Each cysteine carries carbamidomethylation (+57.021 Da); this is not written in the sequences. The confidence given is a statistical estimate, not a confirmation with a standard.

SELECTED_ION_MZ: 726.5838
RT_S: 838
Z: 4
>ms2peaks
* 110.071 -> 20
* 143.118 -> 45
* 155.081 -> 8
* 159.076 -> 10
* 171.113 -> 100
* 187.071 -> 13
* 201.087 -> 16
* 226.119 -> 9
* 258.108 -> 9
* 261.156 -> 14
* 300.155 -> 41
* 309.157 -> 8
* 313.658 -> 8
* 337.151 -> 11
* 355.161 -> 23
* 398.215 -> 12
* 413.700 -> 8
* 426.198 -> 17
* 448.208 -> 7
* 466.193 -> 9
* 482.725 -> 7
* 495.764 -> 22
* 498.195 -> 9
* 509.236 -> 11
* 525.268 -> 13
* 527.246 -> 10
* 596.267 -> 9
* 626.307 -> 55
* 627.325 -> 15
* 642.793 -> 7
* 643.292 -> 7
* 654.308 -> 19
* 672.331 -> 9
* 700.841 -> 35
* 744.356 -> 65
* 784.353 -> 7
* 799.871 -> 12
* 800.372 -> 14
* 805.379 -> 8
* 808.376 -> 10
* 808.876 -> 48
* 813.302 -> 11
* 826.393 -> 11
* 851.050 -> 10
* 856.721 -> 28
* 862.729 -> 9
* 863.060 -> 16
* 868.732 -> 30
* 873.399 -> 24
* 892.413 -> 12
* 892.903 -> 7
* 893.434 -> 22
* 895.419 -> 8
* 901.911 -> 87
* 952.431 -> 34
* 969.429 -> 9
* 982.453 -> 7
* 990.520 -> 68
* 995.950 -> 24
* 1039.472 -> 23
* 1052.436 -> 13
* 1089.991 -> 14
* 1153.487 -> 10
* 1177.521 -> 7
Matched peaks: 171.113: b_2; 901.911: y_17++; 990.520: y_9; 744.356: y_14++; 626.307: y_5; 808.876: y_15++; 143.118: a_2; 300.155: b_3; 700.841: y_13++; 952.431: y_18++; 868.732: y_26+++; 873.399: y_16++; 995.950: y_19++; 355.161: int AEPG; 1039.472: y_20++; 495.764: y_9++; 110.071: Imm-H; 654.308: b_7; 426.198: int PGAEA; 201.087: int AE; 261.156: y_2; 800.372: y_15-NH3++; 525.268: b_6; 187.071: int GE; 799.871: y_15-H2O++; 398.215: y_3; 826.393: b_9; 527.246: int PGAEAT; 159.076: int TG; 258.108: int GAE; 226.119: int PGA; 672.331: y_12++; 895.419: b_10-H2O; 313.658: y_5++; 155.081: int PG; 982.453: b_11-H2O; 892.903: y_17-H2O++
Best candidate: VAEPGAEATSSTGEESGSEHPPAVPMHNK (0.99)
Formula: C120H187N35O47S
Precursor error: +0.7 ppm
Matched intensity: 77%
Bonds covered: 17 of 28
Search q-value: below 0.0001
Taxon: Homo sapiens
Order taken from the database: V1-A2, P4-A6, A8-T9, S18-H20, P21-V24, P25-M26, N28-K29

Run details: The analysed material came from Homo sapiens. Experimental condition: material: cell lysate affinity pull-down. The proteins had been digested by trypsin. Instrument: Q Exactive Plus; fragmentation: HCD.